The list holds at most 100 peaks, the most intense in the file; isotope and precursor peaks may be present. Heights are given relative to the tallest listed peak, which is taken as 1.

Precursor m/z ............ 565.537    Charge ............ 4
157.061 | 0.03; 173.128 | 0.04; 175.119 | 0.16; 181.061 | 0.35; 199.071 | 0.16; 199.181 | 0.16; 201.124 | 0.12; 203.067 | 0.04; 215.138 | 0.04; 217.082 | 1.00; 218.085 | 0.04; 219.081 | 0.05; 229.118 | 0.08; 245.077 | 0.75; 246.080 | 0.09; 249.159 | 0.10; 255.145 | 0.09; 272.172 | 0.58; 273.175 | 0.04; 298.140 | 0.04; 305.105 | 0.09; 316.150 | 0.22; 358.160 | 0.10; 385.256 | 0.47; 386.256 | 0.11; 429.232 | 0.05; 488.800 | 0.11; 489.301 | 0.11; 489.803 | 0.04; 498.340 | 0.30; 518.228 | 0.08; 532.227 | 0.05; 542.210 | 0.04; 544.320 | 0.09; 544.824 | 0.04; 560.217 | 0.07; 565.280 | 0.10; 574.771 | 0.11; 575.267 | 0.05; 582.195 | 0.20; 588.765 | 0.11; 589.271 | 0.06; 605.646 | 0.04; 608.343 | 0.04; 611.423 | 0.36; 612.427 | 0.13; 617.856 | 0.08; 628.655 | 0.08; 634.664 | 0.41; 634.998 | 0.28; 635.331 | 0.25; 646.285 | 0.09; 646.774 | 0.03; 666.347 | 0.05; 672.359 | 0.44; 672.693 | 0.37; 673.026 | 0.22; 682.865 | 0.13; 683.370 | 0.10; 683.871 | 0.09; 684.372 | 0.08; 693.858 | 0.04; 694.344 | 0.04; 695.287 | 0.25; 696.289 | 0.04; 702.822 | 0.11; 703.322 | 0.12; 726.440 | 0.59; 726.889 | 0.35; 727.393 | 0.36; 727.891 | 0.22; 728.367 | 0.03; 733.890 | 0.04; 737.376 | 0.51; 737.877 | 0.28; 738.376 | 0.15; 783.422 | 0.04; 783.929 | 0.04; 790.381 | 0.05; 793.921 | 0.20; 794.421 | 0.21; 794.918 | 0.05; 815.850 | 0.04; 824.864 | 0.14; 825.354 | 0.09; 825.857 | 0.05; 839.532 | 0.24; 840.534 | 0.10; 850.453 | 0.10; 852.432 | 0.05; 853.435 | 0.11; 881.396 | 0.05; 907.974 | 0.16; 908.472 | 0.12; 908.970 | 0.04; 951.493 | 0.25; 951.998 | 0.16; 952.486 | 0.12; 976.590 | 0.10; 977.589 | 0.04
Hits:
  DEISDLLSMEQHIDLIIPR and a sodium ion in place of a proton (+21.982 Da), position not fixed by the fragments, probability 90%
Protein: Uncharacterized protein (PSYICH_LOCUS665, A0A9P0CKB1); Position in protein: 533-551; Observed mass: 2258.119 Da
Annotation:
217.082 → a2
245.077 → b2
272.172 → y2
385.256 → y3
672.359 → y17+++
634.664 → y16+++
672.693 → y17+++ M+1
611.423 → y5
498.340 → y4
634.998 → y16+++ M+1
635.331 → y16+++ M+2
951.493 → y16++
695.287 → b6
839.532 → y7
673.026 → y17+++ M+2
582.195 → b5
907.974 → y15++
175.119 → y1
951.998 → y16++ M+1
824.864 → b14++
682.865 → y11++
612.427 → y5 M+1
201.124 → internal IS
908.472 → y15++ M+1
488.800 → y8++
386.256 → y3 M+1
489.301 → y8++ M+1
358.160 → b3
840.534 → y7 M+1
683.370 → y11++ M+1
976.590 → y8
255.145 → y2-NH3
246.080 → b2 M+1
544.320 → y9-NH3++
683.871 → y11++ M+2
229.118 → internal ID
684.372 → y11++ M+3
219.081 → internal SM
881.396 → b15++
218.085 → a2 M+1
608.343 → y10-H2O++
273.175 → y2 M+1
815.850 → b14-H2O++
173.128 → internal IS-CO
977.589 → y8 M+1
544.824 → y9-NH3++ M+1
605.646 → y15+++
696.289 → b6 M+1
489.803 → y8++ M+2
908.970 → y15++ M+2

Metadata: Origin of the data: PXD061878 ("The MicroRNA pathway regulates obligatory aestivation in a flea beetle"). Species: Psylliodes chrysocephalus. The sample: material: whole body, adult females (pool of 4). Digestion: trypsin. Acquisition details: instrument Q Exactive, fragmentation HCD.